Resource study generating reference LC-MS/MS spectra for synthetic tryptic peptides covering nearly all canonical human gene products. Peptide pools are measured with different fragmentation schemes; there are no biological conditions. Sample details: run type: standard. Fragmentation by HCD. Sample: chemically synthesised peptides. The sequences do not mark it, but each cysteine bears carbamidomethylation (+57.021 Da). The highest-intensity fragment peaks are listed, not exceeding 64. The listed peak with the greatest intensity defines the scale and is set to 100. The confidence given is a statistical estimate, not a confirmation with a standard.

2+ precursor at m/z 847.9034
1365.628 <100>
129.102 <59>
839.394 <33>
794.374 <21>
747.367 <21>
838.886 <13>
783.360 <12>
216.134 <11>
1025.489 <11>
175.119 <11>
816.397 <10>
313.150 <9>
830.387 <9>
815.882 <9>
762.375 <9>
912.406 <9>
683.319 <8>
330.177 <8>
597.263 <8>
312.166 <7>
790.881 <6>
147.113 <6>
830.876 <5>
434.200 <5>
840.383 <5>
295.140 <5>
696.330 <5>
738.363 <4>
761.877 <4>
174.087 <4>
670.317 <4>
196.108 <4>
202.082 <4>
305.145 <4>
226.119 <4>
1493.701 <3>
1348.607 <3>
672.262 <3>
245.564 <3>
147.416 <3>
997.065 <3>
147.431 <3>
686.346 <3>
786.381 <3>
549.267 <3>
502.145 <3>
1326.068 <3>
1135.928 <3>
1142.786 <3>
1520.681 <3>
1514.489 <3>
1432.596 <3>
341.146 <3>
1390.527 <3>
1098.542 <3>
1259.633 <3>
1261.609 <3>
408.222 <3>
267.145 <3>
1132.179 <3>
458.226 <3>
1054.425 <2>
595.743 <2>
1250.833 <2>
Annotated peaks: {"a2+": 174.087, "y1+": 175.119, "b2+": 202.082, "SK internal": 216.134, "b3-H2O+": 312.166, "b3-NH3+": 313.150, "b3+": 330.177, "PNE internal": 341.146, "y4+": 434.200, "y5+": 597.263, "b6+": 670.317, "y12++": 683.319, "y6+": 696.330, "y13-H2O++": 738.363, "y13++": 747.367, "y7+": 783.360, "y14++": 790.881, "prec-NH3++": 839.394, "y8+": 912.406, "y9+": 1025.489, "b10+": 1098.542, "b11+": 1261.609, "y12-NH3+": 1348.607, "y12+": 1365.628, "b14+": 1520.681}
Peptide call: NSKPNELESVYSGDR
Confidence: 99%
Mods: none
Monoisotopic mass: 1693.7907 Da
Mass error: +0.9 ppm
Explained intensity: 56%
Cleavages seen: 10 of 14
Measured neutral mass: 1693.792 Da
Residues the ladder does not order: P4-E6, S12-D14